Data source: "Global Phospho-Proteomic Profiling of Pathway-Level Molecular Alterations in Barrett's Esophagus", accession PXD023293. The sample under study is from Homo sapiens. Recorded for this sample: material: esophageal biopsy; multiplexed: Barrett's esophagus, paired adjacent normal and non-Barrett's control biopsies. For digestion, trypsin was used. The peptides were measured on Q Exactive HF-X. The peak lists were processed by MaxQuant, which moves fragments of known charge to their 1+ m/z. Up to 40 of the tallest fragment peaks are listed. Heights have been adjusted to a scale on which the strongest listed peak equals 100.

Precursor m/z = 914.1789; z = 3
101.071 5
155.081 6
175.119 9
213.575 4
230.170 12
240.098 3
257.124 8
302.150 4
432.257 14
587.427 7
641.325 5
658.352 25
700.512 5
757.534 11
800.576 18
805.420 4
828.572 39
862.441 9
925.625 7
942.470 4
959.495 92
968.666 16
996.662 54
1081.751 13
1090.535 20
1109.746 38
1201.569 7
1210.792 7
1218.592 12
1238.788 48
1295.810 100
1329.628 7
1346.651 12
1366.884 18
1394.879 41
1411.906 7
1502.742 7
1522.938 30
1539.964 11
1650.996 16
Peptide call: (+229.16)-K(+229.16)LGAPALEGVQQMPGFPEGSLR, 99%
Modifications: a TMT 6/10/11-plex tag on the N-terminus and a TMT 6/10/11-plex tag on K1; Chemical formula: C117[13C]8H204N30[15N]2O34S; Matched intensity: 97%; Backbone bonds with an ion: 18 of 21; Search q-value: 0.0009; From protein: Protein mab-21-like 4 (MAB21L4, Q08AI8); Precursor neutral mass: 2739.515 Da; Residues whose order the peaks leave open: P17-E18, G19-L21
Labelled peaks:
175.119 → y1
432.257 → y4
658.352 → y6
805.420 → y7
862.441 → y8
959.495 → y9
1090.535 → y10
1218.592 → y11
1346.651 → y12
1502.742 → y14
587.427 → b1
700.512 → b2
757.534 → b3
828.572 → b4
925.625 → b5
996.662 → b6
1109.746 → b7
1238.788 → b8
1295.810 → b9
1394.879 → b10
1522.938 → b11
1650.996 → b12
641.325 → y6-NH3
942.470 → y9-NH3
1201.569 → y11-NH3
1329.628 → y12-NH3
800.576 → a4
968.666 → a6
1081.751 → a7
1210.792 → a8
1366.884 → a10
155.081 → int PG
257.124 → int QQ
302.150 → int PGF
101.071 → immonium Q
230.170 → whole tag